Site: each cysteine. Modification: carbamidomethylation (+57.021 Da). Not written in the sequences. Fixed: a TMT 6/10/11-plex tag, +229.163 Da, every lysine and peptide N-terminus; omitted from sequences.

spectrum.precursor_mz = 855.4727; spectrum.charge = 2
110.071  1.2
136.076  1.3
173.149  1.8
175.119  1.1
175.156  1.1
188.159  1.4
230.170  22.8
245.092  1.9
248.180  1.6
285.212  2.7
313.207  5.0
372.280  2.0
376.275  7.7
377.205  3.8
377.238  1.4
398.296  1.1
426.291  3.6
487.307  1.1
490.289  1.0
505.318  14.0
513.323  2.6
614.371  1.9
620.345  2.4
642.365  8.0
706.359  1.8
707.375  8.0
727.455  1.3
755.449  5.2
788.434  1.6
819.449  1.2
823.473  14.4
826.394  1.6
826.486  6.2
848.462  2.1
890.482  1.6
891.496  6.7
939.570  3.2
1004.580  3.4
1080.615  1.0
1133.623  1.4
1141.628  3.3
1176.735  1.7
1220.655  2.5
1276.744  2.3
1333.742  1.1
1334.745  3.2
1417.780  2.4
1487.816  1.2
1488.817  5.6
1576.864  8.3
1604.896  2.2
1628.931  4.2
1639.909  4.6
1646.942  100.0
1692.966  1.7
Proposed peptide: M[Oxidation]LSEIAISDEK
Confidence in the match: very strong, 99%
Calculated mass: 1708.9323 Da; Backbone bonds with an ion: 10 of 10; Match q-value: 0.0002; Taxon: Staphylococcus aureus; Measured neutral mass: 1708.931 Da; Residues whose order the peaks leave open: none
Matched peaks:
mz,ion
376.28,y1 +K
505.32,y2 +E
620.35,y3 +D
707.38,y4 +S
891.50,y6 +AI
1004.58,y7 +I
1133.62,y8 +E
1220.66,y9 +S
1333.74,y10 +L
377.21,b1 +M[Oxidation]
490.29,b2 +L
706.36,b4 +SE
819.45,b5 +I
890.48,b6 +A
487.31,y2-H2O
426.29,b2-CH4SO
513.32,b3-CH4SO
642.37,b4-CH4SO
755.45,b5-CH4SO
826.49,b6-CH4SO
939.57,b7-CH4SO
1141.63,b9-CH4SO
823.47,prec-CH4SO(2+)
230.17,cleaved tag

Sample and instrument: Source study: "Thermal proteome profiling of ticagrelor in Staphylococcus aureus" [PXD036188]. Organism(s): Staphylococcus aureus. The peptides result from digestion with trypsin. Measured on Q Exactive.